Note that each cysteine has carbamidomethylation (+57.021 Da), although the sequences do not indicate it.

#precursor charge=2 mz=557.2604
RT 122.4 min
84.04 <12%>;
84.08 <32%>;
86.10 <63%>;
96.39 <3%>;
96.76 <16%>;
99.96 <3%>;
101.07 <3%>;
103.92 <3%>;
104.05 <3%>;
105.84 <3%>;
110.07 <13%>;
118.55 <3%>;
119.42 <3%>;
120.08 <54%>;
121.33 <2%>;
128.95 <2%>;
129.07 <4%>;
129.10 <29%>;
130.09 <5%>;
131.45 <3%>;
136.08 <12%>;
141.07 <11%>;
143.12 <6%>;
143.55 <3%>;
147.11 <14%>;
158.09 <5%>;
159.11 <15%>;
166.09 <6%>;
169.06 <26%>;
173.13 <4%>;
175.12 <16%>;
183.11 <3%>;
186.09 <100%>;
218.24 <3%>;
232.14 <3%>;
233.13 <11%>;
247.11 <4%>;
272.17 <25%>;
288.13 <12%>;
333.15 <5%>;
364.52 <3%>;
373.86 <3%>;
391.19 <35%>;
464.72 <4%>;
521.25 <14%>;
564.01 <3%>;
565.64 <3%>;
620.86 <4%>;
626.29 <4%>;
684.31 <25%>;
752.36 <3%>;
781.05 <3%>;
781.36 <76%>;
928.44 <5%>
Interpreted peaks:
175.12,y1
521.25,y4
684.31,y5
781.36,y6
391.19,y6++
928.44,y7
464.72,y7++
186.09,b2
333.15,b3
169.06,b2-NH3
158.09,a2
120.08,imm(F)
136.08,imm(Y)
Rank 1: ANFPYSCVR, probability 99%
Molecular formula: C49H72N14O14S | Calculated mass: 1112.5073 Da | Mass error: -1.0 ppm | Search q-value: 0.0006 | Protein: Tetraspanin (TRIADDRAFT_63235, B3RQ35) | Measured neutral mass: 1112.506 Da | Residues whose order the peaks leave open: A1-N2, S6-V8

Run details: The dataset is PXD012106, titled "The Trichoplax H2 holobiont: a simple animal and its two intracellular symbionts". This one is from Trichoplax sp. H2. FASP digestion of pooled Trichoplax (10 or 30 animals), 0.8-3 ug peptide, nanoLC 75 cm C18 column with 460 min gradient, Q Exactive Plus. The sample: material: whole animals. Proteolysis was carried out with trypsin. These are HCD spectra.